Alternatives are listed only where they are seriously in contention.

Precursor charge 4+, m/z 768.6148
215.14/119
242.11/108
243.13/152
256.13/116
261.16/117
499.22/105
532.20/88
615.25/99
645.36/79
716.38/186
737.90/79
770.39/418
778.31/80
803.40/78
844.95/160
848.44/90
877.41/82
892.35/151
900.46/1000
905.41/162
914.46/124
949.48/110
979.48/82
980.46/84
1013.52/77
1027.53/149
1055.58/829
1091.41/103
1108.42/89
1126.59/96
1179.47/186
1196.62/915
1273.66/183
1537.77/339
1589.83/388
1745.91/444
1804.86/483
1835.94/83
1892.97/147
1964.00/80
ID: DAQHYYNSEAFGVDFSK(+57.02)PEIAAAEINK, 0.35
Observed mass: 3070.430 Da
Explained peaks: y2 (261.16), b5 (615.25), y6 (645.36), y13++ (737.90), b6 (778.31), y15++ (844.95), b7 (892.35), y10 (1055.58), b9-NH3 (1091.41), b9 (1108.42), b10 (1179.47), y14 (1589.83), y16 (1745.91), y17 (1892.97), y18 (1964.00)

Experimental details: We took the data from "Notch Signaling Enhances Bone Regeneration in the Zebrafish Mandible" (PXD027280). The sample analysed here came from Danio rerio. Homogenized mandible tissue protein (200 µg) digested by FASP with LysC and trypsin, C18 desalted; nanoUPLC 180 min reversed-phase gradient on Q Exactive HF, positive ESI, Top15 data-dependent HCD. Sample details: material: regenerating mandible tissue. Protein digestion was performed with trypsin. Tandem mass spectra were obtained on Q Exactive HF. Fragment m/z values are singly charged equivalents where a charge could be assigned, and as recorded otherwise.